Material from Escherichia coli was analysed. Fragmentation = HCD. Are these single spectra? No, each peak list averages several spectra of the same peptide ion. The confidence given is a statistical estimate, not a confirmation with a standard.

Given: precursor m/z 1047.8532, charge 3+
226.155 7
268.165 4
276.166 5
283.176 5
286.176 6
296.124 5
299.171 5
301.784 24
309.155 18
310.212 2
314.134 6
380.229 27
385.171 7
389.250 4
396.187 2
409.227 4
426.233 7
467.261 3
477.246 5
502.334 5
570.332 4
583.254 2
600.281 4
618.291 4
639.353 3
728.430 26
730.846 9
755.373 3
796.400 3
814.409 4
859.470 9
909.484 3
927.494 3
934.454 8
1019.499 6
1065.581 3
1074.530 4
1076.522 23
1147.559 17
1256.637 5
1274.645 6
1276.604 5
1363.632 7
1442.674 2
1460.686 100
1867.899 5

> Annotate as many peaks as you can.
b3-18 (268.17), y2 (276.17), b3 (286.18), int. PSE-18 (296.12), int. PGPG (309.16), int. PVL (310.21), int. PSE (314.13), int. PSEA (385.17), y3 (389.25), y4 (502.33), int. PVLM(+15.99)L (570.33), b6-18 (600.28), b6 (618.29), y6 (728.43), y13^2 (730.85), b8-18 (796.40), b8 (814.41), y7 (859.47), b9-18 (909.48), b9 (927.49), y18^2 (934.45), y8 (1019.50), b10 (1074.53), y9 (1076.52), y10 (1147.56), b12-18 (1256.64), b12 (1274.65), y11 (1276.60), y12 (1363.63), y13-18 (1442.67), y13 (1460.69), y18 (1867.90)

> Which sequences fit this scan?
LATMSNPVLM(+15.99)LSPGPGVPSEAGC(+57.02)MPELLTR
Est. probability: 99%